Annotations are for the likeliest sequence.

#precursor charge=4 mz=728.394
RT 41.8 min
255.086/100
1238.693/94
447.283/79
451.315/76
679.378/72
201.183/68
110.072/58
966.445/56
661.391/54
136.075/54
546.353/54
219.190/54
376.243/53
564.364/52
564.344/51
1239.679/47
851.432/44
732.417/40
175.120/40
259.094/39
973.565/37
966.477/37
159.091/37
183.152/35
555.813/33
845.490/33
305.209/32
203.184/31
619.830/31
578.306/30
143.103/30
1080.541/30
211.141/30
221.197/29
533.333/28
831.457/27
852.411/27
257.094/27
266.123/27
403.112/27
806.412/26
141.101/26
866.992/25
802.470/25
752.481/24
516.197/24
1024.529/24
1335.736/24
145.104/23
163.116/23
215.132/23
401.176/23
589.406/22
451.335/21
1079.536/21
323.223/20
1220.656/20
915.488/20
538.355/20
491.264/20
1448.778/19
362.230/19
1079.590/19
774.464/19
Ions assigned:
175.12 y1 +R
564.34 y4 +IIY
679.38 y5 +D
851.43 y7 +GD
966.45 y8 +D
1079.54 y9 +I
376.24 b1 +(itraq8)-A
447.28 b2 +A
546.35 b3 +V
661.39 b4 +N(deam)
732.42 b5 +A
845.49 b6 +L
973.57 b7 +Q
555.81 b8++ +H
1238.69 b9 +Q
1335.74 b10 +P
831.46 b13++ +IVN
866.99 b14++ +A
1024.53 y18-H2O++
1220.66 b9-H2O
266.12 internal QH
403.11 internal DGDD
110.07 imm H
136.08 imm Y
305.21 intact tag
Putative peptide: (itraq8)-AAVN(deam)ALQHQPIVNAVIDGDDIIYR, firm, 99%
PTMs: an iTRAQ 8-plex tag on the N-terminus and deamidation on N4; Bond coverage: 18 of 23; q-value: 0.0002; Measured neutral mass: 2909.547 Da

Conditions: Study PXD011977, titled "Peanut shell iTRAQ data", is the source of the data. The sample was obtained from Arachis hypogaea. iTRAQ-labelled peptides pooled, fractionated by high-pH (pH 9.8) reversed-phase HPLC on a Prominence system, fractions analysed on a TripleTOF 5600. Recorded for this sample: run type: fraction series; material: shell; extract: high-pH reversed-phase peptide fraction; itraq channels: mixed treatment conditions. Enzymatic digestion was performed using trypsin. Note that the instrument was TripleTOF 5600.